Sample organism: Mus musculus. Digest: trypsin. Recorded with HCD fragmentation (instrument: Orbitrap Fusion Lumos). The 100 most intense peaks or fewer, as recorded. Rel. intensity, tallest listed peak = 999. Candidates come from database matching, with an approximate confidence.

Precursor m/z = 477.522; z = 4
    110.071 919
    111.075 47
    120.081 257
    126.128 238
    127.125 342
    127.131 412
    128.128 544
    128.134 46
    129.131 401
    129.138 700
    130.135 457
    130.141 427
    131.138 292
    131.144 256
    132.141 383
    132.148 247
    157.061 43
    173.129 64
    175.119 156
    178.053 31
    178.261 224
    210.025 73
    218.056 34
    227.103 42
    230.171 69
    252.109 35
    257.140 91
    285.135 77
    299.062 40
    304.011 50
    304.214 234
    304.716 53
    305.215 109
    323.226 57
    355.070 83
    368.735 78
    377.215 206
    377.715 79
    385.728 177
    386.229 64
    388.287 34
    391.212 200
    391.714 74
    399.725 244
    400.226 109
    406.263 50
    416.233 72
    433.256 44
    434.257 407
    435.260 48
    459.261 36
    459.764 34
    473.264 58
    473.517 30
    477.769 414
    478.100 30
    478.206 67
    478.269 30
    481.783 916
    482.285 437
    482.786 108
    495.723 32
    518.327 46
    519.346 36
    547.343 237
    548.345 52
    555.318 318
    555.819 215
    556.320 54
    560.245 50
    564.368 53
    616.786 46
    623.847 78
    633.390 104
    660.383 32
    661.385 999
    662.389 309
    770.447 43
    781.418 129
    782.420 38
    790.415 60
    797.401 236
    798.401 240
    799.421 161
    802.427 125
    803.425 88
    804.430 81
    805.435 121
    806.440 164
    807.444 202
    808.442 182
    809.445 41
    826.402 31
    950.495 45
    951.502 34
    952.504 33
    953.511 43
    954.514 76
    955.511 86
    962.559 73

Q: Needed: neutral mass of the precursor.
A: 1906.059 Da, the result of (m/z minus 1.00728) times 4.

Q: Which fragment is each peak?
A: 175.119 y_1+ +R, 304.214 y_2++ +K[TMTpro], 368.735 y_3++ +E, 433.256 y_4++ +E, 962.559 y_5+ +P, 481.783 y_5++, 555.318 y_6++ +F, 623.847 y_7++ +H, 416.233 y_7+++, 434.257 b_1+ +[TMTpro]-E, 547.343 b_2+ +L, 661.385 b_3+ +N, 399.725 b_4++ +H, 473.264 b_5++ +F, 781.418 b_4-NH3+, 391.212 b_4-NH3++, 406.263 a_1+, 519.346 a_2+, 633.390 a_3+, 227.103 internal-PE, 252.109 internal-NH, 257.140 internal-HF-CO, 285.135 internal-HF, 110.071 immonium H, 120.081 immonium F, 305.215 intact tag, 126.128 tag reporter, 127.125 tag reporter, 127.131 tag reporter, 128.128 tag reporter, 128.134 tag reporter, 129.131 tag reporter, 129.138 tag reporter, 130.135 tag reporter, 130.141 tag reporter, 131.138 tag reporter, 131.144 tag reporter, 132.141 tag reporter, 132.148 tag reporter, 111.075 immonium H isotope, 304.716 y_2++ isotope, 391.714 b_4-NH3++ isotope, 400.226 b_4++ isotope, 435.260 b_1+ isotope, 482.285 y_5++ isotope, 482.786 y_5++ 2nd isotope, 548.345 b_2+ isotope, 555.819 y_6++ isotope, 556.320 y_6++ 2nd isotope, 662.389 b_3+ isotope, 782.420 b_4-NH3+ isotope

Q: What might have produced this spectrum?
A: [TMTpro]-ELNHFPEEK[TMTpro]R [very strong, 99%]